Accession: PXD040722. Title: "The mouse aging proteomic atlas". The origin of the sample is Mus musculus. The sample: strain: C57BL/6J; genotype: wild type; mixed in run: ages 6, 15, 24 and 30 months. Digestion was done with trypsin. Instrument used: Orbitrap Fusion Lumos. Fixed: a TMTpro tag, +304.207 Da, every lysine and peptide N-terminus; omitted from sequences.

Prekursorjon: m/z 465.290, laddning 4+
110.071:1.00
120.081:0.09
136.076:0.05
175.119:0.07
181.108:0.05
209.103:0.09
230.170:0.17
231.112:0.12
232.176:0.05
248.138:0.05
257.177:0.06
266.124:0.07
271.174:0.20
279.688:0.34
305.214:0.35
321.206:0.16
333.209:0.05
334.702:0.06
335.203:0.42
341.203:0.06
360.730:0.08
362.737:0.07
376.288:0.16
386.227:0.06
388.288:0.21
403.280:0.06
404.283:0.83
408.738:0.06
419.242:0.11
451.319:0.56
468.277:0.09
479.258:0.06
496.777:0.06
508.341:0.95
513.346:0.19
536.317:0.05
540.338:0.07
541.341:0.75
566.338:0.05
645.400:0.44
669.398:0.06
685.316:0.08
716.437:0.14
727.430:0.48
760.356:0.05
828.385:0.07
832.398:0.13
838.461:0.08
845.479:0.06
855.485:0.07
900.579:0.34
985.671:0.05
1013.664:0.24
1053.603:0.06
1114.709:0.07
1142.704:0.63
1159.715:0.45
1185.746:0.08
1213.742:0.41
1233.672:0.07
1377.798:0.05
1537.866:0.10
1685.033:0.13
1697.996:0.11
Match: YKIEAHGK
Confidence: almost certain, 99%
Chemical formula: C67[13C]21H143N15[15N]6O21
Theoretical neutral mass: 1857.1294 Da
Explained intensity: 44%
From protein: Titin (Ttn, A2ASS6)
Annotated peaks:
110.071: immonium H
136.076: immonium Y
266.124: AHG internal
305.214: tag ion
451.319: y1
468.277: b1
508.341: y2
645.400: y3
716.437: y4
845.479: y5
900.579: b2
985.671: a3
1013.664: b3
1114.709: a4
1142.704: b4
1185.746: a5
1213.742: b5